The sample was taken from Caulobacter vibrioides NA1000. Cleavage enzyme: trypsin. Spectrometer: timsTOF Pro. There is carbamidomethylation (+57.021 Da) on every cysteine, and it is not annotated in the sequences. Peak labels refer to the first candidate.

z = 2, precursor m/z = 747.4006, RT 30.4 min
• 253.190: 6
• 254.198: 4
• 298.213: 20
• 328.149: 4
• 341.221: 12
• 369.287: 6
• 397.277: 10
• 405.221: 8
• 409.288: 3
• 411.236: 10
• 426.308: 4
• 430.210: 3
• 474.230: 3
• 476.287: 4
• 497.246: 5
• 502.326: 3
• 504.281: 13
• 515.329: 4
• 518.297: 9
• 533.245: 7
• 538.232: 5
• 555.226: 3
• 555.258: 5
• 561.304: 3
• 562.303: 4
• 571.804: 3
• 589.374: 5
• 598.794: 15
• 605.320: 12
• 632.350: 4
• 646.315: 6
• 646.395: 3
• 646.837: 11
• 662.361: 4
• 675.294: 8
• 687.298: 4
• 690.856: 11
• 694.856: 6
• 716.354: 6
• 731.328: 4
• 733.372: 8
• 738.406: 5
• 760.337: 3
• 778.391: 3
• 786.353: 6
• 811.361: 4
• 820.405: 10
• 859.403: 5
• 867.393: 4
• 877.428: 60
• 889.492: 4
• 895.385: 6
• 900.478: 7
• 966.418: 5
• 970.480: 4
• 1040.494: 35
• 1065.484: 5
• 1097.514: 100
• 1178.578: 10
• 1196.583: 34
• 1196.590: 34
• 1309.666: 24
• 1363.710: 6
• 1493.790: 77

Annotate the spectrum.
- 1097.514: y11
- 1493.790: precursor
- 877.428: y9
- 1040.494: y10
- 1196.583: y12
- 1309.666: y13
- 298.213: b3
- 598.794: y12^2
- 341.221: int. AIVG
- 605.320: y6
- 690.856: y14^2
- 820.405: y8
- 1178.578: y12-H2O
- 411.236: y4
- 397.277: b4
- 733.372: y7
- 369.287: a4
- 716.354: y7-NH3
- 430.210: y9-H2O^2

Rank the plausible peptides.
IAIVGYGSQGHAHAL
ID confidence: 0.99